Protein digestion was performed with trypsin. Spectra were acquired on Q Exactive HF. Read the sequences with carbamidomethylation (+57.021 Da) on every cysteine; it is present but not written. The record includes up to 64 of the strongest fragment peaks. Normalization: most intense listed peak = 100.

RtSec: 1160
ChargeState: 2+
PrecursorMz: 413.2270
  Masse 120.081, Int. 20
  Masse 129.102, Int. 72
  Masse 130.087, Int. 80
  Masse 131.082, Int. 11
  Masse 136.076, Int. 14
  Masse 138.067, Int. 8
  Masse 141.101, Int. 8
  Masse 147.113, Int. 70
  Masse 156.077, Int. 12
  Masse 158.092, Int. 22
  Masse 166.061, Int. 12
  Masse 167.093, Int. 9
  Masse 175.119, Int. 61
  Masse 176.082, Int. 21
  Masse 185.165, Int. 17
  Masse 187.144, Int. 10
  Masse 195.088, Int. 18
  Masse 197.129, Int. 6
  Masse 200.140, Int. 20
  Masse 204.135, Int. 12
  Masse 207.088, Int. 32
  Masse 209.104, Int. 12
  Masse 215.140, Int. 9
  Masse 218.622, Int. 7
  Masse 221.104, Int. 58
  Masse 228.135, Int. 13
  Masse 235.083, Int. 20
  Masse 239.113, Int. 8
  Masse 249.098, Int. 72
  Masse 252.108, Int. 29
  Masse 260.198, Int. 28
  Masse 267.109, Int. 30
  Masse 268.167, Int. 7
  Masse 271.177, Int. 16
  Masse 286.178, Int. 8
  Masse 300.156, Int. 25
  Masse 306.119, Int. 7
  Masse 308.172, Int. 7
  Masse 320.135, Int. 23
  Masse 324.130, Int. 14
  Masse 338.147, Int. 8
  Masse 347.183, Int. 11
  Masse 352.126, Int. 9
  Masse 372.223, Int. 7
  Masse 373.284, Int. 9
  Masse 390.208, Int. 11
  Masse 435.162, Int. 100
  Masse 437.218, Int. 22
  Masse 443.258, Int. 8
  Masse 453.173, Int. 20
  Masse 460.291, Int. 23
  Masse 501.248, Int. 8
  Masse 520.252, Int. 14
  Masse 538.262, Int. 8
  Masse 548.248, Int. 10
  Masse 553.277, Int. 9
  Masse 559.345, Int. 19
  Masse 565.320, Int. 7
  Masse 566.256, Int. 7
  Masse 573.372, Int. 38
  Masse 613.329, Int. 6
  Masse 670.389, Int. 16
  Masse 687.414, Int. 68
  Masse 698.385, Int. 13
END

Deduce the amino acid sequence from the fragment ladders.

The neutral mass calculated from the precursor m/z 413.2270 and charge 2+ is 824.439 Da.

y ions read from the C-terminal end; the starting point is water plus a proton (19.018):
y1 147.113: +128.095 = K
y2 260.198: +113.085 = L/I
y3 373.284: +113.086 = L/I
y? 559.345: +186.061 = a gap (could be W, or A + D, or E + G, in either order)
MH+ minus the last y ion: 266.10 = a gap (could be E + H, in either order)

With a proton (1.007) as the starting point, the b ladder from the N-terminus reads:
b2 267.109: +266.102 = a gap (could be E + H, in either order)
b3 338.147: +71.038 = A
b4 453.173: +115.026 = D
b5 566.256: +113.083 = L/I
Subtract the last b ion from the whole peptide (MH+, less water): 241.18 = a gap (could be K + L/I, in either order)

Result: <266.102>ADLLK, incomplete where a mass is shown. Read L as L or I.

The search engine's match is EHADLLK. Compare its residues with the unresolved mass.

- EH: calculated 266.102, observed 266.102
Calculated mass 824.439 Da; observed 824.439 Da.

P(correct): 98%
Fragment ions: y1-H2O+ 129.10, y1-NH3+ 130.09, y1+ 147.11, a2+ 239.11, b2-H2O+ 249.10, y2+ 260.20, b2+ 267.11, int ADL 300.16, b3-H2O+ 320.14, int HAD 324.13, b3+ 338.15, y3+ 373.28, b4-H2O+ 435.16, int HADL 437.22, b4+ 453.17, a5+ 538.26, b5-H2O+ 548.25, y5+ 559.35, b5+ 566.26